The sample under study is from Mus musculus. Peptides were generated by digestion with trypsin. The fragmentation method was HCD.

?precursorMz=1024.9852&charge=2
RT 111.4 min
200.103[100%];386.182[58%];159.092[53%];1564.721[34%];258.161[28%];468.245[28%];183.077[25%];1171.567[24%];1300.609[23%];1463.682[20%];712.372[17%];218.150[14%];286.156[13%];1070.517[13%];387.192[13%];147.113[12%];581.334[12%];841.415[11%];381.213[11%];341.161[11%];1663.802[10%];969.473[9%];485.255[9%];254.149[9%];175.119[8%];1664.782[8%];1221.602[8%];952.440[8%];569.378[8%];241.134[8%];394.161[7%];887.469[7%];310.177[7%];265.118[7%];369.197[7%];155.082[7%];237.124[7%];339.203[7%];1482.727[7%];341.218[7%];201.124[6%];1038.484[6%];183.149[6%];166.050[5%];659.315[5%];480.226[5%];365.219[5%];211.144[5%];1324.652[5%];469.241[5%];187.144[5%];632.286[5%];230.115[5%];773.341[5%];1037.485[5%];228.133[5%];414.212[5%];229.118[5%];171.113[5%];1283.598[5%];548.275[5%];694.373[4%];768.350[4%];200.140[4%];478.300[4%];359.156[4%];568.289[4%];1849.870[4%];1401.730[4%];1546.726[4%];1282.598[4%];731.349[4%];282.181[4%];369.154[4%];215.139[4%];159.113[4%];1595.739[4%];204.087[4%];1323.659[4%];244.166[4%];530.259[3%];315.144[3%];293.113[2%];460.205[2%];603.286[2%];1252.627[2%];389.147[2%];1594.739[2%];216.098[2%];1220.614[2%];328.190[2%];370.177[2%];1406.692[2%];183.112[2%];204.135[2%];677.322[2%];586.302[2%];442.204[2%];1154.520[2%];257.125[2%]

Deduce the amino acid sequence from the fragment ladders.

A precursor at m/z 1024.9852 with charge 2+ means a neutral mass of 2047.956 Da.

y ladder, read from the C-terminal end, beginning with water plus a proton (19.018):
y1 147.113: +128.095 = K
y2 218.150: +71.037 = A
y3 381.213: +163.063 = Y
y4 468.245: +87.032 = S
y5 581.334: +113.089 = L/I
y6 712.372: +131.038 = M
y7 841.415: +129.043 = E
y8 969.473: +128.058 = Q
y9 1070.517: +101.044 = T
y10 1171.567: +101.050 = T
y11 1300.609: +129.042 = E
y12 1463.682: +163.073 = Y
y13 1564.721: +101.039 = T
y14 1663.802: +99.081 = V
y15 1849.870: +186.068 = W
The gap from the last y ion to the whole peptide (MH+) is 199.09, which corresponds to tentatively A + Q, order unknown

Stepping through the b ions from the N-terminus, beginning from a proton (1.007):
b2 200.103: +199.096 = tentatively A + Q, order unknown
b3 386.182: +186.079 = W
b4 485.255: +99.073 = V
b5 586.302: +101.047 = T

That gives [gap 199.096]WVTYETTQEMLSYAK; these steps do not settle the rest. Leu and Ile weigh the same, so both are written L.

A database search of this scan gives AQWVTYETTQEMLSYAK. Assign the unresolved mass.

199.096 = AQ (calculated 199.096)
Calculated mass 2047.956 Da; observed 2047.956 Da.

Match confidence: almost certain
Annotation:
147.113: y1
159.092: imm(W)
183.077: b2-NH3
200.103: b2
200.140: y2-H2O
201.124: y2-NH3
218.150: y2
230.115: int(TQ)
237.124: int(TY-CO)
258.161: int(WV-CO)
265.118: int(TY)
286.156: int(WV)
293.113: int(YE)
315.144: int(QW)
359.156: int(TQE)
369.154: b3-NH3
381.213: y3
386.182: b3
389.147: int(QEM)
394.161: int(TYE)
414.212: int(QWV)
460.205: int(ETTQ)
468.245: y4
485.255: b4
568.289: b5-H2O
581.334: y5
586.302: b5
712.372: y6
731.349: b6-H2O
841.415: y7
952.440: y8-NH3
969.473: y8
1070.517: y9
1171.567: y10
1282.598: y11-H2O
1283.598: y11-H2O M+1
1300.609: y11
1463.682: y12
1564.721: y13
1663.802: y14
1849.870: y15